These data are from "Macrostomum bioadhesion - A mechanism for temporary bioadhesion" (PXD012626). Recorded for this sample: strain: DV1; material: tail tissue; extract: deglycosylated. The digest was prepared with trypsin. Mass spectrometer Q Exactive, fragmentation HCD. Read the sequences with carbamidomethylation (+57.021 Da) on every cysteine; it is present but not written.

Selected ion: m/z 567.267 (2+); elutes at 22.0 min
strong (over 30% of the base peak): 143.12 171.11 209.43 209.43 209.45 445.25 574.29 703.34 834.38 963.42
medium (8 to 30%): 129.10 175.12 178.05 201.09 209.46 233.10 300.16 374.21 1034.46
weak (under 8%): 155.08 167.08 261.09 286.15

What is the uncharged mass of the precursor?
With 1.00728 as the proton mass, (m/z − 1.00728) × 2 = 1132.519 Da.

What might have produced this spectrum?
VAEMEEAAQR, probability 99%

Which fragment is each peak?
175.12 y(1) | 374.21 y(3) | 445.25 y(4) | 574.29 y(5) | 703.34 y(6) | 834.38 y(7) | 963.42 y(8) | 1034.46 y(9) | 171.11 b(2) | 300.16 b(3) | 286.15 y(2)-NH3 | 143.12 a(2) | 201.09 int AE | 233.10 int EM-CO | 261.09 int EM

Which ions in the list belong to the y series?
y1, y3, y4, y5, y6, y7, y8 and y9.

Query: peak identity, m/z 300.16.
At m/z 300.16: b(3), corresponding to the first 3 residues (VAE), charge 1+.

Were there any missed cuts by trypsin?
None were missed.

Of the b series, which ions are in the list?
b2 and b3.